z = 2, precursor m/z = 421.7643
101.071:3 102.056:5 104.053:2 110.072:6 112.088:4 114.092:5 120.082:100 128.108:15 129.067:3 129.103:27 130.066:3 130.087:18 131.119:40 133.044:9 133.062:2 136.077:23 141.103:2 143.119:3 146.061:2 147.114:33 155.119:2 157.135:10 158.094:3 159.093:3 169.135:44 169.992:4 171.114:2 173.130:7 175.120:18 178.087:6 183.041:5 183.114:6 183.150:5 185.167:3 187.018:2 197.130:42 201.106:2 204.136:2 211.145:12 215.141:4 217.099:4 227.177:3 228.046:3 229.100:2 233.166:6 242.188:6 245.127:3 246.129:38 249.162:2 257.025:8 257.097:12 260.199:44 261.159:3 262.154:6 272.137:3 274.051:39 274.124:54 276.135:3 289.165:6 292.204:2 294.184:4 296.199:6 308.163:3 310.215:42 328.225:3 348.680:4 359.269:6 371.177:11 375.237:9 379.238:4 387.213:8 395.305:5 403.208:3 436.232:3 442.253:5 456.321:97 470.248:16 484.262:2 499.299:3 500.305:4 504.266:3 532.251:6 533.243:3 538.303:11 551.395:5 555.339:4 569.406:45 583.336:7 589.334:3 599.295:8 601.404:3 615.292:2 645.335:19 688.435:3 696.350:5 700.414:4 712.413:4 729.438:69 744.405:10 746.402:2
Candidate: IC(cam)LPVLK, very high, 99%
PTMs: carbamidomethylation on C2
Calculated monoisotopic mass: 841.5095 Da
Error: +5.3 ppm
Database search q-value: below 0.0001
Source protein: Hydroxysteroid dehydrogenase-like protein 2 (732974, A0A8R2GCJ9)
Protein positions: 137-143
Protein's organism: Bombyx mori
Measured neutral mass: 841.514 Da
Assigned peaks: 129.103 = y1-H2O | 130.087 = y1-NH3 | 133.044 = imm C(cam) | 147.114 = y1 | 242.188 = y2-H2O | 246.129 = a2 | 260.199 = y2 | 274.124 = b2 | 310.215 = int(LPV) | 359.269 = y3 | 371.177 = int(C(cam)LP) | 387.213 = b3 | 456.321 = y4 | 470.248 = int(C(cam)LPV) | 484.262 = b4 | 555.339 = a5 | 569.406 = y5 | 583.336 = b5 | 712.413 = y6-NH3 | 729.438 = y6

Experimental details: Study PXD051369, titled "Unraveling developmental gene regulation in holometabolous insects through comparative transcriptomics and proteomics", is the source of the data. organism=Bombyx mori. Recorded for this sample: material: whole animal; time: egg, freshly laid (white); stage: egg. The peptides result from digestion with trypsin. Peptides were fragmented with HCD and the spectra were recorded on Orbitrap Exploris 480.